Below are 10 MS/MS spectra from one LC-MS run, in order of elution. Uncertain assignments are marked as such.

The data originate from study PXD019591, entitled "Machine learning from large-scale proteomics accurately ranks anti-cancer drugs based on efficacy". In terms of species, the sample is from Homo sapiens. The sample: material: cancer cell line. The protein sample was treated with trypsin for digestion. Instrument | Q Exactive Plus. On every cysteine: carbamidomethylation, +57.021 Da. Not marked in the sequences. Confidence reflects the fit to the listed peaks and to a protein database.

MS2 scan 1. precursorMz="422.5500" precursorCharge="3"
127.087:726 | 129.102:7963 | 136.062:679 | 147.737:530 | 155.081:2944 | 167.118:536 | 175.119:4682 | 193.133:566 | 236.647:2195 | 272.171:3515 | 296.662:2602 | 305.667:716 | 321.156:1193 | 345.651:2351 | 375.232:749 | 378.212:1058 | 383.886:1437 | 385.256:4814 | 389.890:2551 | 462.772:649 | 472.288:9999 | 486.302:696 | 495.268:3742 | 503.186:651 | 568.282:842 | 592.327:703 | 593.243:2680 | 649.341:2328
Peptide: not identified

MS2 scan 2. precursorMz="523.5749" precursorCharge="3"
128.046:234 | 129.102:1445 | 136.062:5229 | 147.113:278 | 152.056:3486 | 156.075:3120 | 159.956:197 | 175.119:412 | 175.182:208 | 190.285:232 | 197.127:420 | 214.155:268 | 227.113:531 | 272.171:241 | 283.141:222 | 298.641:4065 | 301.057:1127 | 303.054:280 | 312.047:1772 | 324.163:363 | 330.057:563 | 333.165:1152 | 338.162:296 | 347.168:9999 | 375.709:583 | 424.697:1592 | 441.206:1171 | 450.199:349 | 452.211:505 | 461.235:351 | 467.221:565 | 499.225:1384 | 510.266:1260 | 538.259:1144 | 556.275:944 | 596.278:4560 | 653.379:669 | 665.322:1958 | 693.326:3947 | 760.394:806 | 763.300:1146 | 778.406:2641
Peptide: TPKDS[Phospho]PGIPPSANAH
Assignment confidence: 60%
Close rivals: T[Phospho]PKDSPGIPPSANAH 25%
Marked peaks, assuming the first:
156.075  y1
227.113  y2
298.641  y6^2
333.165  b7-98^2
338.162  y7-18^2
347.168  y7^2
441.206  int(PSANA)
467.221  int(PPSAN)
499.225  y5
538.259  int(PPSANA)
596.278  y6
665.322  b7-98
693.326  y7
763.300  b7
778.406  b8-98

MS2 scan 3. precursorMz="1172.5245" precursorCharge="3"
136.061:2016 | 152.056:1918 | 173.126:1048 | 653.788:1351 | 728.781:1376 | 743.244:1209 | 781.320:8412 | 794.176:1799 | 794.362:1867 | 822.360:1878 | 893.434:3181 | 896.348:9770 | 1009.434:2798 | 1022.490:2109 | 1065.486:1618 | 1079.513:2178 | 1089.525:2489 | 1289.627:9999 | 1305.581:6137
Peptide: VTPTEEHVEGPLPS[Phospho]PVTNGTSPAQLN[Deamidated]GGSACSSR selected as M+1
Assignment confidence: 90%
Mods: phosphorylation on S14 and deamidation on N26
Share of listed intensity explained: 75%
Order taken from the database: V1-H7, P11-L12, P13-S21, P22-Q24, G27-R34
Marked peaks:
173.126  a2
781.320  y8
794.362  b7
893.434  b8
896.348  y9
1009.434  y10
1022.490  b9
1079.513  b10
1289.627  b12
1305.581  y13

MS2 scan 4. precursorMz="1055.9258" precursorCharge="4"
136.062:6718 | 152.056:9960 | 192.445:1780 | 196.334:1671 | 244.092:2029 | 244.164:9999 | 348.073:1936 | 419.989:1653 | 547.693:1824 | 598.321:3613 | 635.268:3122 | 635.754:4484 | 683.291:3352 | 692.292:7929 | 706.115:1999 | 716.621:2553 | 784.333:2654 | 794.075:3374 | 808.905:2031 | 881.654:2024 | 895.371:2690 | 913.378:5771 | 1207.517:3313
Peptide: EGHSLEMENENLVEN[Deamidated]GADS[Phospho]DEDDNS[Phospho]FLKQQSPQEPK
Assignment confidence: 20%
Close rivals: EGHSLEMENENLVENGADS[Phospho]DEDDNSFLKQQS[Phospho]PQEPK selected as M+1 15%; EGHSLEMENENLVENGADSDEDDNS[Phospho]FLKQQS[Phospho]PQEPK selected as M+1 15%
Marked peaks, assuming the first:
244.092  int(EN)
244.164  y2
598.321  y5
635.268  b6-18
635.754  b11^2
683.291  b12-18^2
692.292  b12^2
784.333  b7
895.371  b8-18
913.378  b8

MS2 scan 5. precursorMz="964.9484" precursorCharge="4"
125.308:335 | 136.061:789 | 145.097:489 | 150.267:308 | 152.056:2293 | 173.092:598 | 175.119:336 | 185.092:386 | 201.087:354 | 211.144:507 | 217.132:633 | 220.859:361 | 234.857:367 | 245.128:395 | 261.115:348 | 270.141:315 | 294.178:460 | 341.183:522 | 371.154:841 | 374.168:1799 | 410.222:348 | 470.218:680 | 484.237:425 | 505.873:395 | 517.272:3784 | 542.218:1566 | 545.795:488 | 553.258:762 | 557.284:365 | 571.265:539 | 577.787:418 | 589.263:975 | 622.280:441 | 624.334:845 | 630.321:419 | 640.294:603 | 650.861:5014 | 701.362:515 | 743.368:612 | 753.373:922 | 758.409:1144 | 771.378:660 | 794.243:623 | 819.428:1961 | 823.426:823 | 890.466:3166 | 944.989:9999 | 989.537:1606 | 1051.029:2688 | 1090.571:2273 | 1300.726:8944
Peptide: TAES[Phospho]VTSLPSQNN[Deamidated]GTTSPDPFESQPLTVASSKPSSAR
Assignment confidence: 70%
Close rivals: TAES[Phospho]VTSLPSQN[Deamidated]NGTTSPDPFESQPLTVASSKPSSAR 15%
Marked peaks, assuming the first:
145.097  a2
173.092  b2
175.119  y1
185.092  int(PS)
201.087  int(AE)
211.144  int(LP)
217.132  int(PF-28)
245.128  int(PF)
371.154  b4-98
374.168  int(PFE)
410.222  y8^2
470.218  b5-98
517.272  y5
542.218  int(PSQNN[Deamidated])
545.795  y11^2
571.265  b6-98
589.263  int(PFESQ)
650.861  y13^2
758.409  y15^2
771.378  b8-98
819.428  y8
890.466  y9
944.989  y18^2
989.537  y10
1051.029  y20^2
1090.571  y11
1300.726  y13

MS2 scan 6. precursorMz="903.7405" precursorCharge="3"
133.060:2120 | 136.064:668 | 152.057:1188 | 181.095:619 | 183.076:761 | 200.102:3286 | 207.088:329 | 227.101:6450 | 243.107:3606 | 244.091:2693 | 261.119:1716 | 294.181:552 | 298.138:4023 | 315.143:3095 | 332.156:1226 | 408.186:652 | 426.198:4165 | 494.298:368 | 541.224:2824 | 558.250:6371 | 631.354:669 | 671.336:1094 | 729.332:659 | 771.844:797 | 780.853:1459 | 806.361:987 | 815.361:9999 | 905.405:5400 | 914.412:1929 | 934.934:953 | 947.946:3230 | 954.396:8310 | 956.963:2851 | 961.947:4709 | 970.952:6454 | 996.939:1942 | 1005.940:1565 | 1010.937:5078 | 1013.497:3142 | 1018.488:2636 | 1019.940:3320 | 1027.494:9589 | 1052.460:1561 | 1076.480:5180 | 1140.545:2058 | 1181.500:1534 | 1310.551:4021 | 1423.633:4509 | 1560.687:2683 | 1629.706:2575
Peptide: PTYFREEEEEIHS[Phospho]PTLLPEAQN
Assignment confidence: 99%
Mods: phosphorylation on S13
Share of listed intensity explained: 79%
Order taken from the database: P1-E8, S13-L16, P18-E19
Marked peaks:
133.060  y1
181.095  b2-18
200.102  int(AQ)
227.101  int(PE)
243.107  y2-18
244.091  y2-17
261.119  y2
298.138  int(PEA)
332.156  y3
426.198  int(PEAQ)
541.224  y5-17
558.250  y5
671.336  y6
771.844  b12-18^2
780.853  b12^2
815.361  b13-98^2
905.405  b7-18
914.412  b15-98^2
954.396  b15-18^2
970.952  b16-98^2
1010.937  b16-18^2
1019.940  b16^2
1027.494  b17-98^2
1052.460  b8
1076.480  b17^2
1140.545  b19-98^2
1181.500  b9
1310.551  b10
1423.633  b11
1560.687  b12
1629.706  b13-98

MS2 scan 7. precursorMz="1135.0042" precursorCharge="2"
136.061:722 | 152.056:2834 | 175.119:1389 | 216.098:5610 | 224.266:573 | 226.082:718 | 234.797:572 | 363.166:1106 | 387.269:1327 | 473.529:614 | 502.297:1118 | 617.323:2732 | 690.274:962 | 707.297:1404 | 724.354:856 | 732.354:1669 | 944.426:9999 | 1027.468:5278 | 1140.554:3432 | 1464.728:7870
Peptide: SQFTNEPVQLT[Phospho]PDDDDIVR
Assignment confidence: 99%
Mods: phosphorylation on T11
Share of listed intensity explained: 76%
Cleavage: one end was not made by the enzyme
Order taken from the database: S1-Q2, T4-E6, P7-T11, P12-D13, I17-V18
Marked peaks:
175.119  y1
216.098  b2
363.166  b3
387.269  y3
502.297  y4
617.323  y5
690.274  b6-17
707.297  b6
732.354  y6
944.426  y8
1140.554  y10-98
1464.728  y13-98

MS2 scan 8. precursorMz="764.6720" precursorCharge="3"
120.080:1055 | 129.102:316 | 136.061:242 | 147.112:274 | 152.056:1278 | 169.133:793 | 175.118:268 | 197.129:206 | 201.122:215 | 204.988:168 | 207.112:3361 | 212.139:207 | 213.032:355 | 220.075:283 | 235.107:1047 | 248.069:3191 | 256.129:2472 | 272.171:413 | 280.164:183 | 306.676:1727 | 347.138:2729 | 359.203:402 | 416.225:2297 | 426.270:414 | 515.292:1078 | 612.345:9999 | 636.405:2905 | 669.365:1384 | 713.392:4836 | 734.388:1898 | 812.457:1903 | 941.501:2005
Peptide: SCVVGFSSLS[Phospho]SCEVTPVGSPR
Assignment confidence: 35%
Close rivals: SCVVGFSS[Phospho]LSSCEVTPVGSPR 25%; SCVVGFS[Phospho]SLSSCEVTPVGSPR 25%; SCVVGFSSLSS[Phospho]CEVTPVGSPR 15%
Marked peaks, assuming the first:
120.080  imm. F
169.133  int(PV-28)
175.118  y1
197.129  int(PV)
201.122  int(SL)
207.112  int(FS-28)
220.075  a2
235.107  int(FS)
248.069  b2
272.171  y2
306.676  y6^2
347.138  b3
359.203  y3
416.225  y4
515.292  y5
612.345  y6
713.392  y7
812.457  y8
941.501  y9

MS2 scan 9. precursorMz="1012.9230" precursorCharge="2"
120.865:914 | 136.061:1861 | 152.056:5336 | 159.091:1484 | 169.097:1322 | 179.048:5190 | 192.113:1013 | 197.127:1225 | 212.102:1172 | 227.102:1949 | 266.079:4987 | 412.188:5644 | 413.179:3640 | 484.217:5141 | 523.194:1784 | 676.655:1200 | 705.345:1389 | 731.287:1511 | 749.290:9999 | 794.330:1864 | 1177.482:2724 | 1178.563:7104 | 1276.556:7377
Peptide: DRAS[Phospho]PAAAEEVVPEWASC
Assignment confidence: 90%
Mods: phosphorylation on S4
Share of listed intensity explained: 81%
Cleavage: one end was not made by the enzyme
Order taken from the database: D1-A7, A8-V11, P13-E14, W15-A16
Marked peaks:
159.091  imm. W
169.097  int(PA)
179.048  y1
197.127  int(VP)
227.102  int(PE)
266.079  y2
412.188  b4-98
413.179  int(PEW)
484.217  int(PEWA)
523.194  y4
731.287  b7-18
749.290  b7
1177.482  b11
1178.563  b12-98
1276.556  b12

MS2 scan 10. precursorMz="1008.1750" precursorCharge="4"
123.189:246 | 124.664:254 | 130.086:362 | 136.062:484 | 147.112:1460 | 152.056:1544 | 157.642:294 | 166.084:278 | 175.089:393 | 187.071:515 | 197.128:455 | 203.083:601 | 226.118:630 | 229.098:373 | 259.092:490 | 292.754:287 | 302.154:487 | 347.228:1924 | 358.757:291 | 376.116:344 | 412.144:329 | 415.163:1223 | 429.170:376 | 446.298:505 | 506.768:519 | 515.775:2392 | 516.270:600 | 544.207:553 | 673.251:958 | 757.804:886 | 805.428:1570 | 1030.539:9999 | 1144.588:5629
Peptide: MAVES[Phospho]PSDSAEN[Deamidated]GQQIMDEPMGEEEINPQTEEVSIK
Assignment confidence: 55%
Marked peaks:
130.086  y1-17
147.112  y1
175.089  a2
187.071  int(GE)
203.083  b2
226.118  int(PQ)
229.098  int(PM)
259.092  int(EE)
302.154  b3
347.228  y3
376.116  int(MDE)
415.163  int(EPMG)
429.170  int(N[Deamidated]GQQ)
446.298  y4
506.768  y9-18^2
515.775  y9^2
544.207  int(PMGEE)
673.251  int(PMGEEE)
805.428  y7
1030.539  y9
1144.588  y10